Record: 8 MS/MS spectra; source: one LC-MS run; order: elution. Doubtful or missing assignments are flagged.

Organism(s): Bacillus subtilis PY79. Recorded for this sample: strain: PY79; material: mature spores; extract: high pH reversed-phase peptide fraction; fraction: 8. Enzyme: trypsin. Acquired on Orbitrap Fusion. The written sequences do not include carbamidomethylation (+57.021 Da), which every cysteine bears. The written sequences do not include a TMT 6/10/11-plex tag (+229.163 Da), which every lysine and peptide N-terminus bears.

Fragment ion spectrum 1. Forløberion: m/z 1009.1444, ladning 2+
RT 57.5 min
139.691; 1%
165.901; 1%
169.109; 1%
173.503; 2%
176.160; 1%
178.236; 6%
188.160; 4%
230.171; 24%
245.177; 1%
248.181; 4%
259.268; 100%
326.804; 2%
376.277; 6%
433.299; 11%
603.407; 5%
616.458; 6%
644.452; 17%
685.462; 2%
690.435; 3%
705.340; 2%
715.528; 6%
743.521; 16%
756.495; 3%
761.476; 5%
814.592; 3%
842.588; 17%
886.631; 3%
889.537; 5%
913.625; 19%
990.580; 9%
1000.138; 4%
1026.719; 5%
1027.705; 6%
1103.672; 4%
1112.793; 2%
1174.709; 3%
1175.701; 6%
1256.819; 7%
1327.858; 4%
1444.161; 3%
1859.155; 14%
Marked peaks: y1 +K at 376.277, y2 +G at 433.299, y4 +GL at 603.407, y5 +S at 690.435, y6 +A at 761.476, y8 +GA at 889.537, y9 +T at 990.580, y10 +I at 1103.672, y11 +A at 1174.709, b2 +GK at 644.452, b3 +V at 743.521, b4 +V at 842.588, b5 +A at 913.625, b6 +I at 1026.719, a2 at 616.458, a3 at 715.528, a4 at 814.592, precursor-NH3^2 at 1000.138, whole tag at 230.171
Ranking:
* GKVVAITGAASGLGK selected as M+1 (very high, 99%)
Chemical formula: C82[13C]12H165N20[15N]3O24; Calculated monoisotopic mass: 2015.2711 Da; Matched intensity: 49%; Bonds covered: 11 of 14

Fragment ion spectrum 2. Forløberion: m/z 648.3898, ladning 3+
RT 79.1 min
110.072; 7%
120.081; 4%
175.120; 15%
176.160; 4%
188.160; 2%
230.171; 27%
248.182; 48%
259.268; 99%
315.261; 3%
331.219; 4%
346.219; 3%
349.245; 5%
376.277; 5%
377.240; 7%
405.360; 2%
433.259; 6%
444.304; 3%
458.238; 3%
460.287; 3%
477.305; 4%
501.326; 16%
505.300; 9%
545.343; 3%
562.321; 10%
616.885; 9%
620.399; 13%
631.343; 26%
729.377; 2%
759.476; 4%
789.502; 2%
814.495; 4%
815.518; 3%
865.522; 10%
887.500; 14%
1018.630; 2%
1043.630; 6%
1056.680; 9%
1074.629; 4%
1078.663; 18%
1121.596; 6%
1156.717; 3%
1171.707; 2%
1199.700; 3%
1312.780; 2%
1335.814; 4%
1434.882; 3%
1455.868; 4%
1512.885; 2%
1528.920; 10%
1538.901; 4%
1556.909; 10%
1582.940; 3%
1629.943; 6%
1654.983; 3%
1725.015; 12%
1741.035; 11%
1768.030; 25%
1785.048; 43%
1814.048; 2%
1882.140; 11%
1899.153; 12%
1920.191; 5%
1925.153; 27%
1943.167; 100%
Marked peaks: y1 +R at 175.120, y5 at 545.343, y7 +TL at 759.476, y10 +AII at 1056.680, b3 +KYD[Cation:Na] at 887.500, b9 at 1455.868, b10 +T at 1556.909, b10-H2O at 1538.901, a10 at 1528.920, precursor at 1943.167, whole tag at 230.171
Ranking:
* KYDAIITLGTVIR and a sodium ion in place of a proton (+21.982 Da), position not fixed by the fragments (very low, 35%)

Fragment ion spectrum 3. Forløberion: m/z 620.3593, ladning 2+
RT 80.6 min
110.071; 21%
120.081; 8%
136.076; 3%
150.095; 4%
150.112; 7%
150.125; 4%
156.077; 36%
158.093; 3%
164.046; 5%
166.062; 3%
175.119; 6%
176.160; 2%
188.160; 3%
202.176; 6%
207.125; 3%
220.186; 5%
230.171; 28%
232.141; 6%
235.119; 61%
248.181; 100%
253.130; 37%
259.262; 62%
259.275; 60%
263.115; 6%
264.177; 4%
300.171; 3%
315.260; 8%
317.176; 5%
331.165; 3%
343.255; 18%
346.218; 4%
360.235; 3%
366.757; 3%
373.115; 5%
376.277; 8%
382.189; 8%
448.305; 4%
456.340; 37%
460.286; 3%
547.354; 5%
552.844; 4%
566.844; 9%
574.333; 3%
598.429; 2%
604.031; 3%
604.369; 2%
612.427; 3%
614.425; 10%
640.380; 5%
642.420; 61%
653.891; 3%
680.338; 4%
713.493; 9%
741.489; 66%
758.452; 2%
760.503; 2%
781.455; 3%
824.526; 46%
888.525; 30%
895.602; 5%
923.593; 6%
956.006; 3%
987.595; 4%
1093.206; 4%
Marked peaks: y1 +H at 156.077, y2 +P at 253.130, b1 +I at 343.255, b2 +L at 456.340, b3 +W at 642.420, b4 +V at 741.489, b5 +M[Oxidation] at 888.525, b6 +V at 987.595, y2-H2O at 235.119, b5-CH4SO at 824.526, b6-CH4SO at 923.593, a1 at 315.260, a3 at 614.425, a4 at 713.493, immonium H at 110.071, whole tag at 230.171
Ranking:
* ILWVM[Oxidation]VPH (very high, 99%)
Chemical formula: C57[13C]4H95N12[15N]O12S; Calculated monoisotopic mass: 1238.7048 Da; Matched intensity: 54%; Bonds covered: 7 of 7

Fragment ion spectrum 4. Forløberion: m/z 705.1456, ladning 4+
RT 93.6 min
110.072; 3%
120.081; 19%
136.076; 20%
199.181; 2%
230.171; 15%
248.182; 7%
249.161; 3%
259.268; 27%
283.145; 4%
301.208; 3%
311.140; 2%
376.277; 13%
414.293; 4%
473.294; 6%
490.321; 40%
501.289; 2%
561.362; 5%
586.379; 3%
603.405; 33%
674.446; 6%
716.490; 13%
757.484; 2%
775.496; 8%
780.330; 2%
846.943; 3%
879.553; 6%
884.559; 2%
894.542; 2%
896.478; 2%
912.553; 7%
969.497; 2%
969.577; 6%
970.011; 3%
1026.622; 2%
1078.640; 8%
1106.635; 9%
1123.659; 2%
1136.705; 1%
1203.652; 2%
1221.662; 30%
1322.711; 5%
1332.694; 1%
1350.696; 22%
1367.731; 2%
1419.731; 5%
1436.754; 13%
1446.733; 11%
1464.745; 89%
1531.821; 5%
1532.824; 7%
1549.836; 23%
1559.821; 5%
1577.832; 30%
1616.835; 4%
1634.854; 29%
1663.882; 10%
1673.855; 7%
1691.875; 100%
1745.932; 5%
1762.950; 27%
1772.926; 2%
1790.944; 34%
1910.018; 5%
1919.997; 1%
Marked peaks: y1 +K at 376.277, y2 +N at 490.321, y3 +L at 603.405, y4 +L at 716.490, y5 +Y at 879.553, y6 +F at 1026.622, b1 +A at 301.208, b2 +I at 414.293, b3 +F at 561.362, b4 +L at 674.446, b5 +T at 775.496, b6 +H at 912.553, b7 +G at 969.577, b8 +H at 1106.635, b9 +D at 1221.662, b10 +E at 1350.696, b11 +N at 1464.745, b12 +I at 1577.832, b13 +G at 1634.854, b14 +G at 1691.875, b15 +V at 1790.944, y2-NH3 at 473.294, y3-NH3 at 586.379, b5-H2O at 757.484, b6-H2O at 894.542, b9-H2O at 1203.652, b10-H2O at 1332.694, b11-H2O at 1446.733, b12-H2O at 1559.821, b13-H2O at 1616.835, b14-H2O at 1673.855, b15-H2O at 1772.926, b16-H2O at 1919.997, a6 at 884.559, a8 at 1078.640, a10 at 1322.711, a11 at 1436.754, a12 at 1549.836, a14 at 1663.882, a15 at 1762.950, int. FY-CO at 283.145, int. FY at 311.140, immonium H at 110.072, immonium F at 120.081, immonium Y at 136.076, whole tag at 230.171
Ranking:
* AIFLTHGHDENIGGVFYLLNK selected as M+1 (very high, 99%)
Chemical formula: C126[13C]8H204N30[15N]2O34; Calculated monoisotopic mass: 2815.5427 Da; Matched intensity: 89%; Bonds covered: 20 of 20

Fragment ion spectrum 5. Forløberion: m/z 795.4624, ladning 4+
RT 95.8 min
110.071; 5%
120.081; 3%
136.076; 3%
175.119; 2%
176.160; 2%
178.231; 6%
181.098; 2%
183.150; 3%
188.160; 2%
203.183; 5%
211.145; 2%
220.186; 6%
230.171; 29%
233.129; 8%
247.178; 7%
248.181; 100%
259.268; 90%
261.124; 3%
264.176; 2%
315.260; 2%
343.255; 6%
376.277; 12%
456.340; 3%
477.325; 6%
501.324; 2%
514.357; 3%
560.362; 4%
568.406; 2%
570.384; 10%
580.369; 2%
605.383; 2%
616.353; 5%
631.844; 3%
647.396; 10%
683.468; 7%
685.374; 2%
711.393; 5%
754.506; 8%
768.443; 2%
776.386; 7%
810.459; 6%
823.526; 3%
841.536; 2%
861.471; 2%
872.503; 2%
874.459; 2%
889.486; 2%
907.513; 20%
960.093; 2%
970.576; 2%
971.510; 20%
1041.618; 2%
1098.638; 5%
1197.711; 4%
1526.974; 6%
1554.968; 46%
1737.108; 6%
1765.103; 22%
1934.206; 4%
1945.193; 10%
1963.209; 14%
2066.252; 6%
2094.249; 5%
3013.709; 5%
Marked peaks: y1 +K at 376.277, y2 +T at 477.325, y4 +SM[Oxidation] at 711.393, y5 +Y at 874.459, y6 +P at 971.510, b1 +I at 343.255, b2 +L at 456.340, b3 +N at 570.384, b4 +I at 683.468, b5 +A at 754.506, b6 +S at 841.536, b7 +E at 970.576, b8 +A at 1041.618, b9 +G at 1098.638, b10 +V at 1197.711, b11 +K at 1554.968, b13 +PL at 1765.103, b15 +PT at 1963.209, b16 +M at 2094.249, y3-CH4SO at 560.362, y4-CH4SO at 647.396, y5-CH4SO at 810.459, y6-CH4SO at 907.513, b6-H2O at 823.526, b15-H2O at 1945.193, a1 at 315.260, a11 at 1526.974, a13 at 1737.108, a16 at 2066.252, int. GVK at 514.357, int. KPL at 568.406, immonium Y at 136.076, whole tag at 230.171
Ranking:
* ILNIASEAGVKPLPTMIPYSM[Oxidation]TK selected as M+1 (very high, 99%)
Chemical formula: C136[13C]12H248N29[15N]3O39S2; Calculated monoisotopic mass: 3176.8162 Da; Matched intensity: 50%; Bonds covered: 19 of 22

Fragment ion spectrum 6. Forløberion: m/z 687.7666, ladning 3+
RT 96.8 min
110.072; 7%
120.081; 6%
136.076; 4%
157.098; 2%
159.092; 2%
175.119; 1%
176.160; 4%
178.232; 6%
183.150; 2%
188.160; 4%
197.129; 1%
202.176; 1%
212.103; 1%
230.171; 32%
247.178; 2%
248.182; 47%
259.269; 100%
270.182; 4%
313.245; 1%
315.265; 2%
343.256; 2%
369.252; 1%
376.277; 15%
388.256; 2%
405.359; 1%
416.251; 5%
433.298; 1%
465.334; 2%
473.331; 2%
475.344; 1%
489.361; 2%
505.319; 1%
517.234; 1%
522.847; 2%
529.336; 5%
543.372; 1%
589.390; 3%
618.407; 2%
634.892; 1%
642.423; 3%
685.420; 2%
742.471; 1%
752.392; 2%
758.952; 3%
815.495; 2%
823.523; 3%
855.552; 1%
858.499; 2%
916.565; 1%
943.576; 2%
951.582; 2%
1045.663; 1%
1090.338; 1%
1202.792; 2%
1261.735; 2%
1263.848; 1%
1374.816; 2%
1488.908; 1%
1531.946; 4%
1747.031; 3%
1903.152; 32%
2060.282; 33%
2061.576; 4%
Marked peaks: y1 +K at 376.277, y2 +E at 505.319, y3 +L at 618.407, y6 +LNK at 1202.792, y9 +LSE at 1531.946, b1 +W at 416.251, b2 +L at 529.336, b3 +L at 642.423, b5 +SE at 858.499, a1 at 388.256, precursor at 2060.282, immonium W at 159.092, whole tag at 230.171
Ranking:
* WLLSELNKLEK selected as M+1 (high, 90%)
Chemical formula: C88[13C]12H165N18[15N]3O24; Calculated monoisotopic mass: 2059.2650 Da; Matched intensity: 28%; Bonds covered: 7 of 10

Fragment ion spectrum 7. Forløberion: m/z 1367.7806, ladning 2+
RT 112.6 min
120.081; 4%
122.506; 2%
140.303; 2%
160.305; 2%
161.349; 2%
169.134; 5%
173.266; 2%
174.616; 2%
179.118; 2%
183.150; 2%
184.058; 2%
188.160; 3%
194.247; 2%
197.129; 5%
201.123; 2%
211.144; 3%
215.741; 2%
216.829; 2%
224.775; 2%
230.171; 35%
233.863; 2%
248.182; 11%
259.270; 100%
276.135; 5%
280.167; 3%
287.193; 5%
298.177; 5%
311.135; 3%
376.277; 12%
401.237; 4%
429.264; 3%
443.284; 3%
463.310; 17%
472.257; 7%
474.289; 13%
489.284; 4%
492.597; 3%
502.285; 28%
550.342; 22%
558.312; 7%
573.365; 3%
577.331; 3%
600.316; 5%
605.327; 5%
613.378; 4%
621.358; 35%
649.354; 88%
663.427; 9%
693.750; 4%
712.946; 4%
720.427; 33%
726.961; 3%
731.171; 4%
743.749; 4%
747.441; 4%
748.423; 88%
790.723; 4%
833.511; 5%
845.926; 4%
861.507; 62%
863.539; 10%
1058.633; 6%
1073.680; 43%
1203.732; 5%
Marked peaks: y1 +K at 376.277, y2 +S at 463.310, y3 +S at 550.342, y4 +L at 663.427, y6 +SL at 863.539, y8 +PL at 1073.680, b1 +G at 287.193, b3 +GG at 401.237, b4 +T at 502.285, b5 +F at 649.354, b6 +V at 748.423, b7 +L at 861.507, a4 at 474.289, a5 at 621.358, a6 at 720.427, a7 at 833.511, int. PV-CO at 169.134, int. LP-CO at 183.150, int. PV at 197.129, int. LS at 201.123, int. LP at 211.144, int. FQ at 276.135, int. PLS-H2O at 280.167, int. PLS at 298.177, int. PVFQ at 472.257, int. PVFQQ at 600.316, immonium F at 120.081, whole tag at 230.171
Ranking:
* GGGTFVLPVFQQAEPLSLLSSK selected as M+1 (high, 85%)
* GGGTFVLPVFQ[Deamidated]QAEPLSLLSSK (very low, 5%)
* GGGTFVLPVFQQ[Deamidated]AEPLSLLSSK (very low, 5%)
Chemical formula: C121[13C]8H207N27[15N]2O35; Calculated monoisotopic mass: 2732.5518 Da; Matched intensity: 72%; Bonds covered: 12 of 21

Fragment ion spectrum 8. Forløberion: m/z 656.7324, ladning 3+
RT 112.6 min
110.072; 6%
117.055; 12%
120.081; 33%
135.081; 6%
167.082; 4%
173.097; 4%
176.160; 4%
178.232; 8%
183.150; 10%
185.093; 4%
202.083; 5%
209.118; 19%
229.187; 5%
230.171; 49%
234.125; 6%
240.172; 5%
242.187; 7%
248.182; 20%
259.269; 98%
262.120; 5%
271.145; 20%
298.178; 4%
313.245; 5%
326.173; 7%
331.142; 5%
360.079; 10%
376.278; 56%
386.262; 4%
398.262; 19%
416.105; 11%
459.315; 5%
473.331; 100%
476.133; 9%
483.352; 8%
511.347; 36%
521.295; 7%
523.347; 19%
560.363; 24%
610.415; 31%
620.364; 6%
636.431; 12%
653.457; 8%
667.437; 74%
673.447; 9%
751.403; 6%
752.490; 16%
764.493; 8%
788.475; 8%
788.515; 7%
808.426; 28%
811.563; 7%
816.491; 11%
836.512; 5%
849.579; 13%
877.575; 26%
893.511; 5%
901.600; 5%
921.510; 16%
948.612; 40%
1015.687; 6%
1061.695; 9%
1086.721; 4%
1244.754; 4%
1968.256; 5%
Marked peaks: y1 +K at 376.278, y2 +F at 523.347, y3 +I at 636.431, b2 +YQ at 521.295, b3 +V at 620.364, b4 +M at 751.403, b5 +G at 808.426, b6 +I at 921.510, a6 at 893.511, immonium F at 120.081, whole tag at 230.171
Ranking:
* YQVMGIPSLLIFK selected as M+1 (very high, 99%)
Chemical formula: C89[13C]8H157N17[15N]2O21S; Calculated monoisotopic mass: 1966.1731 Da; Matched intensity: 23%; Bonds covered: 8 of 12